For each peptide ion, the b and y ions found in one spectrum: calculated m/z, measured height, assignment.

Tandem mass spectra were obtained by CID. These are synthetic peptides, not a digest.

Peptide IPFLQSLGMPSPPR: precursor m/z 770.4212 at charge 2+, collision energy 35
272.172	2	y2
358.213	21	b3
369.224	22	y3
371.189	1	y7(2+)
427.731	4	y8(2+)
456.257	6	y4
471.297	8	b4
535.277	5	y10(2+)
553.309	100	y5
591.819	4	y11(2+)
599.355	14	b5
665.353	7	y12(2+)
684.350	33	y6
686.387	13	b6
713.879	72	y13(2+)
741.371	85	y7
799.471	10	b7
854.455	25	y8
856.493	12	b8
941.487	54	y9
987.533	32	b9
1069.546	39	y10
1084.586	3	b10
1171.618	13	b11
1182.630	19	y11
1329.698	15	y12
1365.724	4	b13

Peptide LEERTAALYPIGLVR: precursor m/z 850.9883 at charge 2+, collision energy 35
444.293	1	y4
528.278	3	b4
654.430	10	y6
657.856	2	b12(2+)
665.404	20	y12(2+)
729.925	100	y13(2+)
771.400	1	b7
817.493	9	y7
884.484	3	b8
930.577	6	y8
1001.614	7	y9
1047.547	10	b9
1072.651	8	y10
1173.699	11	y11
1257.684	2	b11
1314.705	2	b12
1427.789	2	b13
1526.858	5	b14

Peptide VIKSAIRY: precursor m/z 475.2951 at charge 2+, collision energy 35
182.081	4	y1
213.160	9	b2
338.182	3	y2
341.255	3	b3
369.219	100	y6(2+)
384.758	25	b7(2+)
425.761	23	y7(2+)
428.287	7	b4
451.266	7	y3
499.324	2	b5
522.303	15	y4
609.336	81	y5
612.408	2	b6
737.430	54	y6
768.509	3	b7

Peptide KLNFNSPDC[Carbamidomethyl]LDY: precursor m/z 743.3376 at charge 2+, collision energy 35
242.186	1	b2
297.108	12	y2
356.229	2	b3
410.192	3	y3
458.730	2	b8(2+)
503.298	7	b4
538.745	3	b9(2+)
570.223	6	y4
595.287	9	b10(2+)
617.341	11	b5
652.801	100	b11(2+)
685.250	3	y5
704.373	30	b6
782.303	29	y6
801.425	1	b7
869.335	17	y7
916.452	9	b8
983.378	5	y8
1076.483	9	b9
1130.446	6	y9
1189.567	26	b10
1244.489	3	y10
1304.594	4	b11
1357.573	6	y11

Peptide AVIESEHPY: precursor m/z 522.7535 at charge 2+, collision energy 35
171.113	16	b2
182.081	1	y1
279.134	8	y2
284.197	14	b3
413.239	17	b4
416.193	11	y3
437.701	100	y7(2+)
487.235	2	y8(2+)
500.271	7	b5
545.235	9	y4
629.314	6	b6
632.267	38	y5
761.310	53	y6
766.373	7	b7
863.426	2	b8
874.394	94	y7

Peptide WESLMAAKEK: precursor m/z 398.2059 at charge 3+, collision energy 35
147.113	5	y1
238.147	3	y4(2+)
273.666	9	y5(2+)
276.155	3	y2
316.129	16	b2
339.186	8	y6(2+)
404.250	3	y3
439.244	100	y8(2+)
475.287	12	y4
503.766	70	y9(2+)
516.245	5	b4
523.752	17	b9(2+)
546.325	18	y5
647.286	1	b5
677.365	5	y6

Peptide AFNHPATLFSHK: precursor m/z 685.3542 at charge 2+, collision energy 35
284.172	2	y2
371.204	4	y3
426.722	2	b8(2+)
450.751	2	y8(2+)
470.215	20	b4
500.256	2	b9(2+)
518.272	5	y4
519.280	9	y9(2+)
567.267	7	b5
576.301	10	y10(2+)
612.301	11	b11(2+)
631.356	3	y5
638.305	3	b6
649.836	3	y11(2+)
732.404	5	y6
739.352	2	b7
803.441	6	y7
852.436	6	b8
900.494	100	y8
999.505	9	b9
1037.553	7	y9
1086.537	9	b10
1151.596	2	y10
1223.596	4	b11

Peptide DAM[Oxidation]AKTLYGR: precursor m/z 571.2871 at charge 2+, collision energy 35
187.071	2	b2
232.140	5	y2
334.107	22	b3
369.219	1	y6(2+)
395.204	17	y3
405.144	15	b4
478.255	44	y8(2+)
508.288	18	y4
513.774	100	y9(2+)
533.239	3	b5
609.336	68	y5
634.286	5	b6
737.430	27	y6
747.371	5	b7
808.468	32	y7
910.434	4	b8
955.503	2	y8
967.455	1	b9

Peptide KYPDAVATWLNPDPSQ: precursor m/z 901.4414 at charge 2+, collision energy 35
292.166	3	b2
331.161	42	y3
389.218	1	b3
423.721	2	b8(2+)
446.188	4	y4
504.245	8	b4
516.761	1	b9(2+)
543.241	69	y5
575.282	4	b5
630.325	3	b11(2+)
657.284	56	y6
674.351	32	b6
678.851	3	b12(2+)
736.364	9	b13(2+)
745.388	28	b7
770.368	32	y7
784.891	9	b14(2+)
828.407	100	b15(2+)
846.436	39	b8
956.447	28	y8
1032.515	24	b9
1057.495	23	y9
1128.532	30	y10
1145.599	59	b10
1227.600	5	y11
1259.642	76	b11
1298.638	13	y12
1356.695	4	b12
1413.664	2	y13
1471.722	52	b13
1510.717	17	y14
1568.774	1	b14
1655.806	8	b15

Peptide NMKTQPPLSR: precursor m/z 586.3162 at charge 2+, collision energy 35
175.119	1	y1
246.091	6	b2
262.151	2	y2
374.186	7	b3
375.235	2	y3
455.744	2	b8(2+)
463.775	40	y8(2+)
472.288	5	y4
475.233	10	b4
499.260	2	b9(2+)
529.295	10	y9(2+)
569.341	100	y5
603.292	23	b5
697.399	24	y6
700.345	2	b6
797.397	1	b7
798.447	70	y7
910.482	2	b8
926.542	12	y8
997.514	2	b9